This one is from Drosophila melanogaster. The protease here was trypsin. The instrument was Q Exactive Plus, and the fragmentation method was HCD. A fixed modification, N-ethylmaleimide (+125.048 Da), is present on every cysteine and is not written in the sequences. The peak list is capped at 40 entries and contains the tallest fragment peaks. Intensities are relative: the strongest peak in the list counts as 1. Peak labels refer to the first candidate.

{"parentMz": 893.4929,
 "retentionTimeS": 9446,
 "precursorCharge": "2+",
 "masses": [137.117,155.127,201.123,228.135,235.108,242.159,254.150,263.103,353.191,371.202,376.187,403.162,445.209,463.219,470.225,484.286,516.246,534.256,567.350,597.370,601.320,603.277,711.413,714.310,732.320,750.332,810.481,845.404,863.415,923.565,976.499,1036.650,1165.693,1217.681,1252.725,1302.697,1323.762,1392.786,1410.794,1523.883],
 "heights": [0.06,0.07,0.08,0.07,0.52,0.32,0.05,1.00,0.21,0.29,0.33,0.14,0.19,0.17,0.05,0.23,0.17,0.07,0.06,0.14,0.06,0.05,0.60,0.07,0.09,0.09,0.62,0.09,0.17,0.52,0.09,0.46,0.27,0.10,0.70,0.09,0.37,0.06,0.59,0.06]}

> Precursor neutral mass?
The m/z less the proton mass (1.00728), all multiplied by 2, is 1784.971 Da.

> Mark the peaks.
155.127 → y1 +K[+8.0142]
242.159 → y2 +S
371.202 → y3 +E
484.286 → y4 +L
597.370 → y5 +L
711.413 → y6 +N
810.481 → y7 +V
923.565 → y8 +L
1036.650 → y9 +L
1165.693 → y10 +E
1252.725 → y11 +S
1323.762 → y12 +A
1410.794 → y13 +S
1523.883 → y14 +L
263.103 → b2 +DF
376.187 → b3 +L
463.219 → b4 +S
534.256 → b5 +A
750.332 → b7 +SE
863.415 → b8 +L
976.499 → b9 +L
1302.697 → b12 +VNL
137.117 → y1-H2O
353.191 → y3-H2O
1392.786 → y13-H2O
445.209 → b4-H2O
516.246 → b5-H2O
603.277 → b6-H2O
732.320 → b7-H2O
845.404 → b8-H2O
235.108 → a2
201.123 → internal-LS
228.135 → internal-NL

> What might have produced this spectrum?
DFLSASELLVNLLESK[+8.0142]
Confidence: 0.99

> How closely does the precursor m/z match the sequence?
Referenced to the computed m/z of 893.4898, the error is +3.4 ppm.

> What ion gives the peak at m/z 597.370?
The ion y5 accounts for m/z 597.370: the last 5 residues (LLESK), charge 1+.